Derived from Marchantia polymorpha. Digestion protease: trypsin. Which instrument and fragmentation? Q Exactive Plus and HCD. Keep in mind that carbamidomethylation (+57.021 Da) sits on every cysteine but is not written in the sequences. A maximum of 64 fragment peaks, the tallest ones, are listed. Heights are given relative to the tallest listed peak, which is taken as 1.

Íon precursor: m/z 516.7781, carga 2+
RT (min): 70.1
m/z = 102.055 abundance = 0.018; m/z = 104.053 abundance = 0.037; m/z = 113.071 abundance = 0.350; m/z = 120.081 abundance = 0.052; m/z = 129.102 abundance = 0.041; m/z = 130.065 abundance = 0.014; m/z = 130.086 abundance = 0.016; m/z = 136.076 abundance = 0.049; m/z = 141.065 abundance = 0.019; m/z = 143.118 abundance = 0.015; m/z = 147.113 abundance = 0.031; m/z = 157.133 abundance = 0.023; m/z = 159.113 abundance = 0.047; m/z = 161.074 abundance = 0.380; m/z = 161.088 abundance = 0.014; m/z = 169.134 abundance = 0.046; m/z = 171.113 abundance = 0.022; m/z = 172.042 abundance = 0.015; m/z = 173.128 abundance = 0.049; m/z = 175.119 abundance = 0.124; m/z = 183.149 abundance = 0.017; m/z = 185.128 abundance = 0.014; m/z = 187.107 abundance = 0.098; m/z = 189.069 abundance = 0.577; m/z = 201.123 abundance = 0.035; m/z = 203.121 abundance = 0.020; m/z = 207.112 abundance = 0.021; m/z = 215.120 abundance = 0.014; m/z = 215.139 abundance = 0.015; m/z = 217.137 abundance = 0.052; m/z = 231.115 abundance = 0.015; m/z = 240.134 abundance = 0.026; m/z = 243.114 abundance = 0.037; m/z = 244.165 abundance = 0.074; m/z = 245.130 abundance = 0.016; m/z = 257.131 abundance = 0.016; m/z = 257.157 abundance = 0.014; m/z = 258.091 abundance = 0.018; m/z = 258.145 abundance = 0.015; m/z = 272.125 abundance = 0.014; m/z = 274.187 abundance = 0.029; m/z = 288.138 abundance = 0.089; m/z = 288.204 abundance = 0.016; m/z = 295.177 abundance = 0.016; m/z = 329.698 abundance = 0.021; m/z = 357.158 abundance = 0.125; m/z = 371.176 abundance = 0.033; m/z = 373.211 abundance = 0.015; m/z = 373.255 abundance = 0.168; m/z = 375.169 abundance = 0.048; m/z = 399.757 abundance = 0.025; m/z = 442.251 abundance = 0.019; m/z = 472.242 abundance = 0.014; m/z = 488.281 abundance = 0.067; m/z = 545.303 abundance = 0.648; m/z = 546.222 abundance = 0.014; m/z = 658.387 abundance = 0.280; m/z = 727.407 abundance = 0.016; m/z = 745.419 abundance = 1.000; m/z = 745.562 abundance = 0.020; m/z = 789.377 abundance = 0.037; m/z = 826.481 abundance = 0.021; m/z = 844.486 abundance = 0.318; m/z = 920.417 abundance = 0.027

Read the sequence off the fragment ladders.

Precursor: m/z 516.7781; charge: 2+; neutral mass: 1031.542 Da.

Start at 19.018 (water plus a proton) and follow the y series from the C-terminus:
y1 175.119: +156.101 = R
y2 274.187: +99.068 = V
y3 373.255: +99.068 = V
y4 488.281: +115.026 = D
y5 545.303: +57.022 = G
y6 658.387: +113.084 = L/I
y7 745.419: +87.032 = S
y8 844.486: +99.067 = V
Gap between the last y ion and the whole peptide (MH+): 188.06 = possibly G + M, or S + T (order not shown)

b ions: N-terminus first, starting mass one proton (1.007):
b2 189.069: +188.062 = possibly G + M, or S + T (order not shown)
b3 288.138: +99.069 = V
b4 375.169: +87.031 = S

Combined: [188.062]VSLGDVVR. These steps give only the mass of each gap. Leu and Ile weigh the same, so both are written L.

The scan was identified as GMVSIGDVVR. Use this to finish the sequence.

Gap 188.062 -> GM (188.062)
Its calculated mass is 1031.543 Da, and the precursor gives 1031.542.

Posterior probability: 0.99
Interpreted peaks: 175.12 [y1 +R], 274.19 [y2 +V], 373.26 [y3 +V], 488.28 [y4 +D], 545.30 [y5 +G], 658.39 [y6 +I], 329.70 [y6^2], 745.42 [y7 +S], 373.21 [y7^2], 844.49 [y8 +V], 189.07 [b2 +GM], 288.14 [b3 +V], 375.17 [b4 +S], 257.16 [y2-NH3], 727.41 [y7-H2O], 826.48 [y8-H2O], 357.16 [b4-H2O], 161.07 [a2], 143.12 [IG-CO internal], 159.11 [VS-CO internal], 171.11 [IG internal], 173.13 [SI-CO internal], 187.11 [VS internal], 201.12 [SI internal], 203.12 [MV-CO internal], 231.12 [MV internal], 240.13 [SIG-H2O internal], 258.15 [SIG internal], 272.13 [GDV internal], 104.05 [imm. M]